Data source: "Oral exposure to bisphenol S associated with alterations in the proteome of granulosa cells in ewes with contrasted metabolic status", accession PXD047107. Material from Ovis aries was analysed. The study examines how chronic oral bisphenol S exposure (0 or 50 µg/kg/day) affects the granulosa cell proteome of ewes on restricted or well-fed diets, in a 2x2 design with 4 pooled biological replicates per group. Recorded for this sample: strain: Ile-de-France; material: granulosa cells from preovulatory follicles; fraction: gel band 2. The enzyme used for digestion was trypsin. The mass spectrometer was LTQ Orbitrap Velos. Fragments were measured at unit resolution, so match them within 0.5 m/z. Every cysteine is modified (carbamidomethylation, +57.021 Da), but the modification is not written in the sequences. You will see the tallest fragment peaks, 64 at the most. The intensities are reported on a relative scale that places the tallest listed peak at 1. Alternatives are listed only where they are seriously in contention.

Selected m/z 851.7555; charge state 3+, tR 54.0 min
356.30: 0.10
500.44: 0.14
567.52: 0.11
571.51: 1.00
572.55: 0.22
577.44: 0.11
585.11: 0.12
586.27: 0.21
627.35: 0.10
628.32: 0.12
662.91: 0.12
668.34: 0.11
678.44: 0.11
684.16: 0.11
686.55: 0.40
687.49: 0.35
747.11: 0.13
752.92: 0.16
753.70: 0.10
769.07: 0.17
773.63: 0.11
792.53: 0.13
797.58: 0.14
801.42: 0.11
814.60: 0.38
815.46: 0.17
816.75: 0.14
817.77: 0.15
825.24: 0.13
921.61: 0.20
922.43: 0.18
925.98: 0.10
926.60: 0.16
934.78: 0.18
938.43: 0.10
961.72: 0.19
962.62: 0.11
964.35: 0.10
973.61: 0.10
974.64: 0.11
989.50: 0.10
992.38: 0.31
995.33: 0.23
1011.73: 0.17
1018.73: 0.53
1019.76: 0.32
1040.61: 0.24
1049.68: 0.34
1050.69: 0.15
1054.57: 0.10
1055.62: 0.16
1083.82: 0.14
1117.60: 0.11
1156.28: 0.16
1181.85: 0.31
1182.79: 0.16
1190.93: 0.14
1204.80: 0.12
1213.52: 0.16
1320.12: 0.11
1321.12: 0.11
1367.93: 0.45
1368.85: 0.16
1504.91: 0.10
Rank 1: KNCELFEKHGEYGFQN[Deamidated]ALIVR (95%)
Molecular formula: C114H173N31O34S; Precursor mass error: -1.4 ppm; Intensity explained: 56%; Bonds covered: 14 of 20; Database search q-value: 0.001; Order taken from the database: C3-E4, L5-F6, G10-E11, L18-R21
Annotated peaks: {"y4": 500.44, "y5": 571.51, "y5 M+1": 572.55, "b5-H2O": 627.35, "y6": 686.55, "y13++": 752.92, "b6": 792.53, "y7": 814.60, "y7 M+1": 815.46, "b7": 921.61, "b15++": 934.78, "y8": 961.72, "y8 M+1": 962.62, "b16++": 992.38, "y17++": 1011.73, "y9": 1018.73, "y9 M+1": 1019.76, "b8": 1049.68, "b8 M+1": 1050.69, "y19++": 1156.28, "y10": 1181.85, "y10 M+1": 1182.79, "y20++": 1213.52, "y12": 1367.93, "y12 M+1": 1368.85, "y13": 1504.91}